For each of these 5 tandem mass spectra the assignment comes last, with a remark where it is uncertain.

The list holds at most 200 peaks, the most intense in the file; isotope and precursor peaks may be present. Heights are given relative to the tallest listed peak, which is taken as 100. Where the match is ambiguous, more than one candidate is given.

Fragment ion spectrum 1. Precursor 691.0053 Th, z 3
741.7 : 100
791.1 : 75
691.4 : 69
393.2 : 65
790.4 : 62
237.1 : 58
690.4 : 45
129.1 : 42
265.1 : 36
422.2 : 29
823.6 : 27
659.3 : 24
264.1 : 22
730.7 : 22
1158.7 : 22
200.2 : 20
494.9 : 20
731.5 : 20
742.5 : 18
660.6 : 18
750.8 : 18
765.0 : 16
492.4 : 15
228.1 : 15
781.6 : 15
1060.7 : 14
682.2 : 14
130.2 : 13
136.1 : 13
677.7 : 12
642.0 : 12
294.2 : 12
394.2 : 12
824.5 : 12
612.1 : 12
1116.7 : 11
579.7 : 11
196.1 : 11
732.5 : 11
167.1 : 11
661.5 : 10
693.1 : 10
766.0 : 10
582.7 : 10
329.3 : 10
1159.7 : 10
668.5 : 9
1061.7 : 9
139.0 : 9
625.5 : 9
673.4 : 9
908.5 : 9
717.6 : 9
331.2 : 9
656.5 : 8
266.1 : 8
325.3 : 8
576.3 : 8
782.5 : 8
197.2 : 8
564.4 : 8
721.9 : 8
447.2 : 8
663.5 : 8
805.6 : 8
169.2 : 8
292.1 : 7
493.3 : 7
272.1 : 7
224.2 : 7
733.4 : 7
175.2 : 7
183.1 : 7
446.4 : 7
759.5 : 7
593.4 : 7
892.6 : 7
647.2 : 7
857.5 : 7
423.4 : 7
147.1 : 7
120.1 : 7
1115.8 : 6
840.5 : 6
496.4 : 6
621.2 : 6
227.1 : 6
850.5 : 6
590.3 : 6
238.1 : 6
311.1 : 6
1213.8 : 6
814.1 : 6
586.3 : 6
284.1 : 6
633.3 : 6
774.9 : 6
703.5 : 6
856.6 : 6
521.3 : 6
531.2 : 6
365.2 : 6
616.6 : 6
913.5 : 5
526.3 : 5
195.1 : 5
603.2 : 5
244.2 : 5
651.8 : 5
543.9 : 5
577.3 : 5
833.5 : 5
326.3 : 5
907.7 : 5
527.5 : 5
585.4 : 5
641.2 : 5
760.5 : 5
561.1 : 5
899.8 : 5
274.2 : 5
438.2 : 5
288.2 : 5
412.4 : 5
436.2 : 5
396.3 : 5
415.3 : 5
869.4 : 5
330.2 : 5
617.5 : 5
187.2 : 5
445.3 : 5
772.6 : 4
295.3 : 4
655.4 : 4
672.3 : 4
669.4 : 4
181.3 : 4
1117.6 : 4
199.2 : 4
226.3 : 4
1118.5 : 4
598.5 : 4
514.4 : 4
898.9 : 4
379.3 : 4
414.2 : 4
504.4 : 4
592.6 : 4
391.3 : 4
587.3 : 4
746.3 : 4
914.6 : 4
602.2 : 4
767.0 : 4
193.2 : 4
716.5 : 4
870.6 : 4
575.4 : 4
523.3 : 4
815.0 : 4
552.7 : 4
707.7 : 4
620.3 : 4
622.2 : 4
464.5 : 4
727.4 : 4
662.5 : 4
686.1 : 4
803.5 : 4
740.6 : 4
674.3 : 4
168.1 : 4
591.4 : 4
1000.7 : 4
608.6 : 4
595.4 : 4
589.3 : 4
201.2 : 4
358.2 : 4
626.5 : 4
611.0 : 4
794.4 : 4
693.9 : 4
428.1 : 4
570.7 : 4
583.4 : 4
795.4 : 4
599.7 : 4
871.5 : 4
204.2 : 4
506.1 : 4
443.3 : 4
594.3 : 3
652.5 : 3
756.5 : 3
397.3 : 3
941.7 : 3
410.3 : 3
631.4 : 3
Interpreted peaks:
331.2: y3 +ALK
445.3: y4 +N
582.7: y5 +H
823.6: y8 +PGS
1158.7: y11 +PAS(ph)
790.4: y15^2
265.1: b2 +TY
393.2: b3 +Q
492.4: b4 +V
673.4: b12^2
129.1: y1-H2O
1060.7: y11-H3PO4
781.6: y15-H2O^2
668.5: b6-H2O
765.0: b15-H3PO4^2
237.1: a2
693.1: b13-H2O^2 or y14-H3PO4^2
741.7: y15-H3PO4^2 or y14^2
136.1: imm. Y
394.2: b3+i
824.5: y8+i
1159.7: y11+i
Peptide call: TYQVPPVQPAS(ph)PGSHNALK - very likely
Monoisotopic mass: 2069.9936 Da | Explained intensity: 30% | Protein match: WD repeat-containing protein 7 (WDR7, Q9Y4E6) | Order not fixed by the main ion series: T1-Y2, P5-Q8, P9-S11, G13-S14, A17-K19

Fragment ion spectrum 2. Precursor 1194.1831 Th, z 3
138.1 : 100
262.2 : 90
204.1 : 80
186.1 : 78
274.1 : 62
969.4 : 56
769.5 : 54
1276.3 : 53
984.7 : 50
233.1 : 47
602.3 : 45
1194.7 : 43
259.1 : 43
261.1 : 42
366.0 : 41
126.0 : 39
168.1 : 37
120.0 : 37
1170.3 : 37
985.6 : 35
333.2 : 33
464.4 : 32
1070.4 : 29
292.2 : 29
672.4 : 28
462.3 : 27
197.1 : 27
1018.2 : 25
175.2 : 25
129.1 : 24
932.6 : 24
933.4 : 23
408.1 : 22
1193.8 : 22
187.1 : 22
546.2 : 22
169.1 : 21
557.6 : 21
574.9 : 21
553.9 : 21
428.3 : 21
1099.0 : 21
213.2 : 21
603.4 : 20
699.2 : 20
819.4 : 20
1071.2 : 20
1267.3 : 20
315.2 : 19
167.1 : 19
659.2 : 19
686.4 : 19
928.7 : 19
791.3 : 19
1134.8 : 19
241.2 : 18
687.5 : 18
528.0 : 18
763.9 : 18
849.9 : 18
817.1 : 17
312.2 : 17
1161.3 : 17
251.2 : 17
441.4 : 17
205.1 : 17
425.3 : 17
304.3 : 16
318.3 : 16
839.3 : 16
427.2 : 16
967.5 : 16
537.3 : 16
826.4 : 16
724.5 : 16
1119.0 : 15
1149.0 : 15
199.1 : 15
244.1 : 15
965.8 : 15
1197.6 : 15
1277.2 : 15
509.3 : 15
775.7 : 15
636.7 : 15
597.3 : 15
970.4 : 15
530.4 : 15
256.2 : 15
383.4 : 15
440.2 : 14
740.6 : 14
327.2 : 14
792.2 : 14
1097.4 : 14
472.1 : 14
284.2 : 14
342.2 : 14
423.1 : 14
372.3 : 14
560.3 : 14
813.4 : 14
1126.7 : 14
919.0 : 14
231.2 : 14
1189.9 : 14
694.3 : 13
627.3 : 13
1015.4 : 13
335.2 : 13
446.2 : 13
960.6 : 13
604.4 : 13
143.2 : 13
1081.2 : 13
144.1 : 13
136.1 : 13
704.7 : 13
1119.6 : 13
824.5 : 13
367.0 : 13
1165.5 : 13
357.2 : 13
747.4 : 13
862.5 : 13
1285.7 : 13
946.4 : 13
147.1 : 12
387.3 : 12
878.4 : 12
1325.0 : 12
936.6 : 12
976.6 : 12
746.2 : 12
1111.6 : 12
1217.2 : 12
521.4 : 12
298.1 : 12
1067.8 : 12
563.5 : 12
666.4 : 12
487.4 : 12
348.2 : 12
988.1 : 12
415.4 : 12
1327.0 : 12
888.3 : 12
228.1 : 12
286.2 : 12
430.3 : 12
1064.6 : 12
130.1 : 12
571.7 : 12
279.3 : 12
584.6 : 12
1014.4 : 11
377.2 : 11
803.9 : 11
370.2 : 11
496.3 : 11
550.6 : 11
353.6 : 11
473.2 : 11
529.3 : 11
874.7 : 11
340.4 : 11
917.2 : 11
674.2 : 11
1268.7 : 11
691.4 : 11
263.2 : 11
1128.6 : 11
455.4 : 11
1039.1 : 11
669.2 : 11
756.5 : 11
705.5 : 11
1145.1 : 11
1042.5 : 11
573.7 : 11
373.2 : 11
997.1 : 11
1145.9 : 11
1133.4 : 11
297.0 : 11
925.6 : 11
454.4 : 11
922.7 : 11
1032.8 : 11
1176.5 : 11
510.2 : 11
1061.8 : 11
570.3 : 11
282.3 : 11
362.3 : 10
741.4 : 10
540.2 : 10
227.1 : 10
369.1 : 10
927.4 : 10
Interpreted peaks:
175.2: y1 +R
262.2: y2 +S
377.2: y3 +D
602.3: y5 +PQ
984.7: y9
769.5: y15^2
1018.2: y20^2
1119.0: y22^2 +SD
261.1: b2 +LF
318.3: b3 +G
446.2: b4 +Q
1170.3: y24-H3PO4^2
233.1: a2
1276.3: y26-H3PO4^2 or y25^2
120.0: imm. F
603.4: y5+i
985.6: y9+i
Peptide call: LFGQEELDPDSLSDAS(ph)GSDGGRGPEPGVEPQDSR - toss-up or LFGQEELDPDSLSDASGS(ph)DGGRGPEPGVEPQDSR - toss-up
Localization is not certain.
Protein match: Centrosomal protein of 170 kDa protein B (CEP170B, Q9Y4F5)

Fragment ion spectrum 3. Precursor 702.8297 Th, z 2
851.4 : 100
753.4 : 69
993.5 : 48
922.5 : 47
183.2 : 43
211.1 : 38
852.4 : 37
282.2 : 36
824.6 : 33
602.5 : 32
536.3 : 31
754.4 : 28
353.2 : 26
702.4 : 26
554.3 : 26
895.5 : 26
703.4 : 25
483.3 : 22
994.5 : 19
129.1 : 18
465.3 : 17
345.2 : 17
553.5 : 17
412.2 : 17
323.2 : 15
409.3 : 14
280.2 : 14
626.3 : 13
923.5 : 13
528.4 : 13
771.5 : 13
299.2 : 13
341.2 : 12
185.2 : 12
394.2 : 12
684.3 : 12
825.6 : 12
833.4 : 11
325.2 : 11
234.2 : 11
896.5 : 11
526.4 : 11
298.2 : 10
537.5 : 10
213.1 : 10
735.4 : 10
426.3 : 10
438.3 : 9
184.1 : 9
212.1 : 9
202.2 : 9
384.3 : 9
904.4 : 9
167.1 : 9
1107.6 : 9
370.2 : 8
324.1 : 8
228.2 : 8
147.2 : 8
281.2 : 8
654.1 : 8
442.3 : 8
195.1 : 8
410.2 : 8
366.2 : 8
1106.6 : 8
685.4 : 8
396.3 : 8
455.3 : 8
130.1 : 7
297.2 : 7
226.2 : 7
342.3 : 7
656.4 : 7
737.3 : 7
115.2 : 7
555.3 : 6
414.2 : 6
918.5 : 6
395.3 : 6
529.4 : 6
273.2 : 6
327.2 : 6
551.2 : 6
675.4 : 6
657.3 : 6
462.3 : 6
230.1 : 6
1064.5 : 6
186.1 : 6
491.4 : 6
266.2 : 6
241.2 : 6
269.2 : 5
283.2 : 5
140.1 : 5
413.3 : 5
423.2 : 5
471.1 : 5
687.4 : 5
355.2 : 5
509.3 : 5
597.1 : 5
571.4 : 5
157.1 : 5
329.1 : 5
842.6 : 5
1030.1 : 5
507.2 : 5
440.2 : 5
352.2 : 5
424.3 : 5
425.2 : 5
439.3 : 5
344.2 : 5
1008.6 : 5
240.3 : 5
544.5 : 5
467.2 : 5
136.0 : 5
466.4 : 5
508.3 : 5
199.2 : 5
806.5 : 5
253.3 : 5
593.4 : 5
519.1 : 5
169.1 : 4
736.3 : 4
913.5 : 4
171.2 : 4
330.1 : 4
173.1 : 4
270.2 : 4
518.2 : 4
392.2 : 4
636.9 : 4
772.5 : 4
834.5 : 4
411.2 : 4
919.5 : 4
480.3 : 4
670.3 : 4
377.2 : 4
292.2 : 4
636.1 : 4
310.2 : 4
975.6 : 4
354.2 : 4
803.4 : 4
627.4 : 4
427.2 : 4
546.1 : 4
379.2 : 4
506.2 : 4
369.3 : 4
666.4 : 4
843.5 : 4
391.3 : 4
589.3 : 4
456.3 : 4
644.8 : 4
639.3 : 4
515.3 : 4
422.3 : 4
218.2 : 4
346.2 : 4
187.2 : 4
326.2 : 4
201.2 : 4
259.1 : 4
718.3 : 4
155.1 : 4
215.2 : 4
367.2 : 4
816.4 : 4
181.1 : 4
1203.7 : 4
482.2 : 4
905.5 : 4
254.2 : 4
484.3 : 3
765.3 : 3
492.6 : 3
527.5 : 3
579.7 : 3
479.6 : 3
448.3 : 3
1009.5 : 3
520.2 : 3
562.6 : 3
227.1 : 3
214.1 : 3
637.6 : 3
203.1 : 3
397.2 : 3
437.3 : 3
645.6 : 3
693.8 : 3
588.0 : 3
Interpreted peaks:
147.2: y1 +K
345.2: y3 +PT
626.3: y6 +GGS(ph)
851.4: y8 +PQ
426.3: y8^2
922.5: y9 +A
993.5: y10 +A
1106.6: y11 +L
1203.7: y12 +P
602.5: y12^2
115.2: b2 +GG
202.2: b3 +S
299.2: b4 +P
412.2: b5 +L
483.3: b6 +A
554.3: b7 +A
129.1: y1-H2O
414.2: y4-H3PO4
528.4: y6-H3PO4
656.4: y7-H3PO4
737.3: y7-NH3
753.4: y8-H3PO4
833.4: y8-H2O
824.6: y9-H3PO4
904.4: y9-H2O
895.5: y10-H3PO4
1008.6: y11-H3PO4
394.2: b5-H2O
465.3: b6-H2O
536.3: b7-H2O
384.3: a5
455.3: a6
413.3: b5+i
466.4: b6-H2O+i
484.3: b6+i
537.5: b7-H2O+i
555.3: b7+i
627.4: y6+i
825.6: y9-H3PO4+i
834.5: y8-H2O+i
852.4: y8+i
896.5: y10-H3PO4+i
923.5: y9+i
994.5: y10+i
1009.5: y11-H3PO4+i
Peptide call: GGSPLAAPQGGS(ph)PTK - near certain
Monoisotopic mass: 1403.6446 Da | Explained intensity: 43% | Protein match: Catenin delta-2 (CTNND2, Q9UQB3) | Order not fixed by the main ion series: P8-Q9, G10-S12, P13-T14

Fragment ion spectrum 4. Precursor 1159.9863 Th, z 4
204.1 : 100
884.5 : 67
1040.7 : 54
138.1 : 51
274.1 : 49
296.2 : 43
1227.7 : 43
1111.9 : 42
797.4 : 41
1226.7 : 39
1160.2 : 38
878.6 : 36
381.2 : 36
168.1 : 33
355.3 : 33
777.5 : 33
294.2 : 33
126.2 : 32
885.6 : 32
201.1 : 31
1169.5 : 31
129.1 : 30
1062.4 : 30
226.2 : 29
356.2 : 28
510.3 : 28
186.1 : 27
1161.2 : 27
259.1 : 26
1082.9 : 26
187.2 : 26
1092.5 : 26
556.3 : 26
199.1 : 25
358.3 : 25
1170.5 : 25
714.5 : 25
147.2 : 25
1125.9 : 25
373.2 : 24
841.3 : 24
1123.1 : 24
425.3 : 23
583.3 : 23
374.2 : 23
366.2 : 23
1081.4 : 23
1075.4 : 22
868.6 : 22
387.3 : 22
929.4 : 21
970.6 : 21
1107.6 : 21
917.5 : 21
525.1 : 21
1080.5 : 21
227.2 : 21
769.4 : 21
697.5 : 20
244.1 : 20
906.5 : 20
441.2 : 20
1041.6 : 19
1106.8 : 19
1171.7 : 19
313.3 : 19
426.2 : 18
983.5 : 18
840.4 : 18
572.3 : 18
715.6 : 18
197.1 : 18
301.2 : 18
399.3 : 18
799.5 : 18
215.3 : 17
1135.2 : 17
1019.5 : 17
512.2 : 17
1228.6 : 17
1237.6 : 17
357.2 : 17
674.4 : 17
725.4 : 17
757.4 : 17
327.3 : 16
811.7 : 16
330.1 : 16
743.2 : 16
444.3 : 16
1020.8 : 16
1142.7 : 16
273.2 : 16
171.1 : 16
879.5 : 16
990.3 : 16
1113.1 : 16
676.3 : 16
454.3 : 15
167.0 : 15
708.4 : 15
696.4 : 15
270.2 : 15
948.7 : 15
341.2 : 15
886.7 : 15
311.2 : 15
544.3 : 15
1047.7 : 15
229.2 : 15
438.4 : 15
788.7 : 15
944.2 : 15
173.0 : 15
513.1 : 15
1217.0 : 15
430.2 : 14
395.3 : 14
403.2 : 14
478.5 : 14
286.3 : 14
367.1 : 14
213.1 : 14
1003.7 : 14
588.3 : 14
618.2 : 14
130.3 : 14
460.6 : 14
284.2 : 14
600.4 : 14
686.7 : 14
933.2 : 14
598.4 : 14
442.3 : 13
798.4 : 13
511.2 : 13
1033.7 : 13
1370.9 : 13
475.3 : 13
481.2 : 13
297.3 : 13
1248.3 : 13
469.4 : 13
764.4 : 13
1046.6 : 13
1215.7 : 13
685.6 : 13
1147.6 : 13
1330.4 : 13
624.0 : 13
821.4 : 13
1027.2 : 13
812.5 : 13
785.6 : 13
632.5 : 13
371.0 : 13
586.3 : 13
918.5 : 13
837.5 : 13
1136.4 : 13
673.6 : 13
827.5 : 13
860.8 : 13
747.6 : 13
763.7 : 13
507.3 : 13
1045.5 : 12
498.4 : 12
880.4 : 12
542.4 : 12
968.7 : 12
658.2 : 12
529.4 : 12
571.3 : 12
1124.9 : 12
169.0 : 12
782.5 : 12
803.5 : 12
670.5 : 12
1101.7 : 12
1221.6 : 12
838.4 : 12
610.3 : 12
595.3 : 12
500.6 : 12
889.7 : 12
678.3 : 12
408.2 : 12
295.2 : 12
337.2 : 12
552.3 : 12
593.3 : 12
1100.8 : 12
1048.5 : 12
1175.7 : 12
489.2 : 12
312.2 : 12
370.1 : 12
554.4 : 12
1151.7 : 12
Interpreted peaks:
147.2: y1 +K
294.2: y2 +F
381.2: y3 +S
510.3: y4 +E
696.4: y5 +W
797.4: y6 +T
884.5: y7 +S
983.5: y8 +V
1040.7: y9 +G
1169.5: y10 +E
1226.7: y11 +G
777.5: y14^2 +PTE
373.2: b3 +DKE
917.5: b9
226.2: b2-H2O
798.4: y6+i
885.6: y7+i
918.5: b9+i
1041.6: y9+i
1170.5: y10+i
Peptide call: DKETGTDGILAGSQEHDPGQGSSS(ph)PEQAGS(ph)PTEGEGVSTWESFK - long shot or DKETGTDGILAGS(ph)QEHDPGQGSSSPEQAGS(ph)PTEGEGVSTWESFK - long shot or DKETGT(ph)DGILAGSQEHDPGQGSSSPEQAGS(ph)PTEGEGVSTWESFK - long shot or DKETGTDGILAGSQEHDPGQGS(ph)SSPEQAGS(ph)PTEGEGVSTWESFK - long shot
Localization is not certain.

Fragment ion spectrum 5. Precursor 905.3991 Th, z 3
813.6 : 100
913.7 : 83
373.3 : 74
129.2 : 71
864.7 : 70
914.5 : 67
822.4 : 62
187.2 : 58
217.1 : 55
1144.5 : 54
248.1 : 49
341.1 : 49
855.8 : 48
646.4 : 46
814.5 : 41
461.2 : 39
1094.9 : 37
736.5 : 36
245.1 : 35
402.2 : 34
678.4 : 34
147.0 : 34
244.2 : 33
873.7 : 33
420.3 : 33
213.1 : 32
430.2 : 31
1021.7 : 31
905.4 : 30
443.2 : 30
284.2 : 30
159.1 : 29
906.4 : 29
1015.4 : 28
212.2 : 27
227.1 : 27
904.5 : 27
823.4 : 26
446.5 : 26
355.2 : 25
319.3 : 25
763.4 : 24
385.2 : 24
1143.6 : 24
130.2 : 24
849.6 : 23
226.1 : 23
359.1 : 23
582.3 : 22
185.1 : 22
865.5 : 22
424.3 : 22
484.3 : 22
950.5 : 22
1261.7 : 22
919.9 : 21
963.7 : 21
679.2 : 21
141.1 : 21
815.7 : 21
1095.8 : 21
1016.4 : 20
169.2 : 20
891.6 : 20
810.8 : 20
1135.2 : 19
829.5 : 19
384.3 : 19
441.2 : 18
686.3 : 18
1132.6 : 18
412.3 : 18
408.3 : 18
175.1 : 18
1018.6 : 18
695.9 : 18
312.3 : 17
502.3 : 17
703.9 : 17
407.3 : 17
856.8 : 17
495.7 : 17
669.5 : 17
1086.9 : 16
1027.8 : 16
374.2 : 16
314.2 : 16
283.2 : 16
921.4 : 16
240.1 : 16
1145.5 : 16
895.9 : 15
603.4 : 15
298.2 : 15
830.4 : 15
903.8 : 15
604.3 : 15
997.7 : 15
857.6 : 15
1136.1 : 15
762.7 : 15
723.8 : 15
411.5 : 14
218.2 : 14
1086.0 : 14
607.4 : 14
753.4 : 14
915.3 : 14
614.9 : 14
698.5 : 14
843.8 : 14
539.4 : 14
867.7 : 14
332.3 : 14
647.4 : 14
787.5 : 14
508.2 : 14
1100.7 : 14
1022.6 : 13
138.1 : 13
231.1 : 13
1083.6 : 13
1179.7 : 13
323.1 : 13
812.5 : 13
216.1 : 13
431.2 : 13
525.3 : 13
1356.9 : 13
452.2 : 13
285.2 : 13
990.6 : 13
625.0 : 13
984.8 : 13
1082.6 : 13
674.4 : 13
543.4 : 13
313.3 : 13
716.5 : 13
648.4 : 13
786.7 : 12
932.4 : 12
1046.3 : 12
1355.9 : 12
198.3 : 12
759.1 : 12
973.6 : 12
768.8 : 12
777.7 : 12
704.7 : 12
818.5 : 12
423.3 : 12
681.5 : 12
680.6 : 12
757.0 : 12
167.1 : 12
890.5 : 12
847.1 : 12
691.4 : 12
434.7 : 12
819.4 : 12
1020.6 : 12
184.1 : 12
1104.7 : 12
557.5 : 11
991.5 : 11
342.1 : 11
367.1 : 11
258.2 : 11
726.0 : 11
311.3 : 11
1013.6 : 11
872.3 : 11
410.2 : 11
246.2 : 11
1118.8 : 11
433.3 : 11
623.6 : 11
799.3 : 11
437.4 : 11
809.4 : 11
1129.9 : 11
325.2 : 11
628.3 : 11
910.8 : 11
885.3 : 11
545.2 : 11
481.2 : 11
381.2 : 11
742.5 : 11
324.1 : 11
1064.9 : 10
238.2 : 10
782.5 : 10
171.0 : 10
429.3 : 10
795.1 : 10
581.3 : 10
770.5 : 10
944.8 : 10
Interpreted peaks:
147.0: y1 +K
373.3: y3 +PE
187.2: y3^2
502.3: y4 +E
603.4: y5 +T
716.5: y6 +L
813.6: y7 +P
1015.4: y9 +TT
1144.5: y10 +E
678.4: y12^2 +PN
849.6: y15^2 +VNE
452.2: b4
581.3: b5 +E
753.4: b7 +DG
129.2: y1-H2O
822.4: b8-H3PO4
374.2: y3+i
814.5: y7+i
823.4: b8-H3PO4+i
1016.4: y9+i
1145.5: y10+i
Peptide call: VTNHEDGS(ph)PVNEPNETTPLTEPEK - very likely or VT(ph)NHEDGSPVNEPNETTPLTEPEK - long shot
Localization is not certain.
Monoisotopic mass: 2713.1756 Da | Explained intensity: 18% | Protein match: Neural cell adhesion molecule 2 (NCAM2, O15394) | Order not fixed by the main ion series: V1-H4, D6-G7, S8-P9, V10-E12, P13-N14, P22-E23

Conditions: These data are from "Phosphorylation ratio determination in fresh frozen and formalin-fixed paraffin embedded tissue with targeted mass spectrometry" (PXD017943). The material is from Homo sapiens. Instrument of acquisition: Orbitrap Fusion Lumos. Expect fragment mass errors of up to 0.5 m/z.